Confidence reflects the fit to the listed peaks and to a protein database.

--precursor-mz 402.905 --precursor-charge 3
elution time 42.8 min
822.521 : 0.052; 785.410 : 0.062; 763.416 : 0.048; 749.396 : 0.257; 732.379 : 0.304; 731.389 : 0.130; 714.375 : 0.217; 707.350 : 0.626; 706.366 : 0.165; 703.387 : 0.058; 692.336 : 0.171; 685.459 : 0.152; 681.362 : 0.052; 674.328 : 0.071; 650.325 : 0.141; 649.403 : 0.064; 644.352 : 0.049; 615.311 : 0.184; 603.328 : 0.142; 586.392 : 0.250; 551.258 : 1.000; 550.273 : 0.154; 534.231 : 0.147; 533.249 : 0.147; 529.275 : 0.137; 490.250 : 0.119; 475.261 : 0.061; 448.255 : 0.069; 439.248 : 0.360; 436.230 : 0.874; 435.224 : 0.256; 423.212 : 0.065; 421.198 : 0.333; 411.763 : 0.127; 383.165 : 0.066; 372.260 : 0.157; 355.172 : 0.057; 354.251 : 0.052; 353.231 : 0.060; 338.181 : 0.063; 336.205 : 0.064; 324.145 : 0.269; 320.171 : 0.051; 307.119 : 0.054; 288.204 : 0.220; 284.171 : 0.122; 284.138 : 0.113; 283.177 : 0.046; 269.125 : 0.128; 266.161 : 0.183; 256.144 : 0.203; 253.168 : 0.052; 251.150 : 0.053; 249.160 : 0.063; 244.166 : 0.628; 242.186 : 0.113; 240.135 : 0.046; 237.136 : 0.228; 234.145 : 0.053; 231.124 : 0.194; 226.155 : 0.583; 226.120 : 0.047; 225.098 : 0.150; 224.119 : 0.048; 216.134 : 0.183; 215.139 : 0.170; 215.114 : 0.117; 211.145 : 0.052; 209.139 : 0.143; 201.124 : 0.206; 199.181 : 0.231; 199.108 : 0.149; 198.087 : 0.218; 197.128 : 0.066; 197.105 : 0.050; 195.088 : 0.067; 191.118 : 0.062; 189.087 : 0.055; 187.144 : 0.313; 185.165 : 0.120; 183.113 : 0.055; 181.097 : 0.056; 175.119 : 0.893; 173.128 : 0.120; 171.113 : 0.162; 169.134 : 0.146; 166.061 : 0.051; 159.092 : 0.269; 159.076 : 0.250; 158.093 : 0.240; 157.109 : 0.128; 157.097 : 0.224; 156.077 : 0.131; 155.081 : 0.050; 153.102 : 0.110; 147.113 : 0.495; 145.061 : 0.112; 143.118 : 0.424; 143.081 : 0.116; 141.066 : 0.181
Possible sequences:
1. TPWHVTIKPK	0.90
PTMs: none; Formula: C58H91N15O13; Theoretical neutral mass: 1205.6921 Da; Share of listed intensity explained: 18%; Bond coverage: 7 of 9; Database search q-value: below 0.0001; Source protein: Complement C2 (C2, A0A3Q2IDE0); Position in protein: 346-355; Taxon: Equus caballus; Order not shown by the fragments: T1-P2, T6-I7
Interpreted peaks: 147.113 y_1, 244.166 y_2, 372.260 y_3, 586.392 y_5, 685.459 y_6, 822.521 y_7, 411.763 y_7^2, 199.108 b_2, 226.155 y_2-18, 354.251 y_3-18, 181.097 b_2-18, 171.113 a_2, 159.092 W immonium

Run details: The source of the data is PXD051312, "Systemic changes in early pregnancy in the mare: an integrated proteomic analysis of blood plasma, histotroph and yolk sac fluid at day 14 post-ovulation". The sample derives from Equus caballus. Digest: trypsin. For these spectra the fragmentation method was HCD.